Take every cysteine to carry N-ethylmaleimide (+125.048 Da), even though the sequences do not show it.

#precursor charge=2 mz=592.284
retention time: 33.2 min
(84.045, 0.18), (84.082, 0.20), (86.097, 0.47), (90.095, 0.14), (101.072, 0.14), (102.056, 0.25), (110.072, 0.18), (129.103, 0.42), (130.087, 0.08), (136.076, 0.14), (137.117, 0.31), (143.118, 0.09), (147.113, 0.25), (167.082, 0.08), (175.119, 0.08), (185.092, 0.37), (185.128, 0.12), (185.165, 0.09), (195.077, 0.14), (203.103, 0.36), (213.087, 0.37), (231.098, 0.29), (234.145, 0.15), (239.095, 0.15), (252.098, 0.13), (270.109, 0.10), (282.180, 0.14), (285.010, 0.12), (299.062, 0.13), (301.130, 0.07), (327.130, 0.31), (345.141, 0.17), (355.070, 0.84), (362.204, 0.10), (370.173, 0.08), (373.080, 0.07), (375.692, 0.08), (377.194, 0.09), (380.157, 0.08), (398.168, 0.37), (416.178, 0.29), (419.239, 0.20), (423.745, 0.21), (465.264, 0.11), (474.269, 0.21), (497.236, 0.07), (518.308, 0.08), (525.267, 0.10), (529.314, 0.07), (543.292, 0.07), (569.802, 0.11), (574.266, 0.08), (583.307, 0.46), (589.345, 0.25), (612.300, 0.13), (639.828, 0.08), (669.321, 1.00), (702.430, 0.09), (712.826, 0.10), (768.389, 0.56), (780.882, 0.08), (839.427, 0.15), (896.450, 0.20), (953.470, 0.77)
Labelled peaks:
147.113  y1 +K
234.145  y2 +S
362.204  y3 +Q
525.267  y4 +Y
612.300  y5 +S
669.321  y6 +G
768.389  y7 +V
839.427  y8 +A
896.450  y9 +G
953.470  y10 +G
231.098  b2 +[Acetyl]-ST
345.141  b4 +GG
416.178  b5 +A
129.103  y1-H2O
130.087  y1-NH3
375.692  y7-H2O++
213.087  b2-H2O
270.109  b3-H2O
327.130  b4-H2O
398.168  b5-H2O
497.236  b6-H2O
102.056  a1
203.103  a2
84.045  immonium Q-NH3
84.082  immonium K-NH3
101.072  immonium Q
136.076  immonium Y
Interpretation: [Acetyl]-STGGAVGSYQSK
P(correct): 60%

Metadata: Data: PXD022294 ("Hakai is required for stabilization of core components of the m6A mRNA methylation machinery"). Source species: Drosophila melanogaster. The study asks how the E3 ubiquitin ligase Hakai contributes to the m6A mRNA methyltransferase complex in Drosophila S2R+ cells. Proteome analyses compared Hakai-depleted cells with lacZ dsRNA control cells using SILAC forward and reverse label swaps, and label-free proteomes were acquired for control knockdowns. Recorded for this sample: strain: S2R+; material: cells; silac mix: Hakai knockdown (heavy) vs lacZ control knockdown (light), forward. The enzyme used for digestion was trypsin. Acquired on Q Exactive Plus with HCD.